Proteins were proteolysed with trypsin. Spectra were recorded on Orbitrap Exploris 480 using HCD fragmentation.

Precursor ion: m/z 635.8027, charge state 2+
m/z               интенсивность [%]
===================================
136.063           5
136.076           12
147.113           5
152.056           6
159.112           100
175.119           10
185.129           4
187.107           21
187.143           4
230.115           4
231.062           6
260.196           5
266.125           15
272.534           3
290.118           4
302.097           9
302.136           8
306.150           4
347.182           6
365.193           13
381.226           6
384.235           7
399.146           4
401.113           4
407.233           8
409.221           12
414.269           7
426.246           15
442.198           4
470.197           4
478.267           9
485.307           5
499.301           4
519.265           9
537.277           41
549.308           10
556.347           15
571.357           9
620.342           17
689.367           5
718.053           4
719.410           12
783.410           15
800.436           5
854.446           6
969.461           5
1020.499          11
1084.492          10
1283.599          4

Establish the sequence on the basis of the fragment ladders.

The precursor's neutral mass is 1269.591 Da, given m/z 635.8027 and charge 2+.

y ions in order from the C-terminus, measured from water plus a proton (19.018):
y1 147.113: +128.095 = K
y2 260.196: +113.083 = L/I
y3 407.233: +147.037 = M(+15.99)
y4 478.267: +71.034 = A
y5 549.308: +71.041 = A
y6 620.342: +71.034 = A
y7 783.410: +163.068 = Y
y8 854.446: +71.036 = A
y9 969.461: +115.015 = D
y10 1084.492: +115.031 = D
Delta mass, final y ion to intact peptide (MH+): 186.11 = a gap that fits S + V (order open)

b ladder from the N-terminus, baseline proton = 1.007:
b2 187.107: +186.100 = a gap that fits S + V (order open)
b3 302.136: +115.029 = D

That gives [gap 186.100]DDAYAAAM[+15.9949]LK; these steps do not settle the rest. I and L are not distinguished.

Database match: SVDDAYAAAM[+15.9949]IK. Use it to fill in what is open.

186.100: SV, 186.100 by calculation
Whole peptide: calculated 1269.591 Da, measured 1269.591.

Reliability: 99%
Identified fragments: immonium Y (136.076); y1 (147.113); a2 (159.112); b2 (187.107); internal-DD (231.062); y2 (260.196); internal-AAM[+15.9949] (290.118); internal-DDA (302.097); b3 (302.136); b4-H2O (399.146); y3 (407.233); y4-CH4SO (414.269); b5-H2O (470.197); y4 (478.267); y5-CH4SO (485.307); y5 (549.308); y6-CH4SO (556.347); y6 (620.342); y7-CH4SO (719.410); y7 (783.410); y8 (854.446); y9 (969.461); y10-CH4SO (1020.499); y10 (1084.492)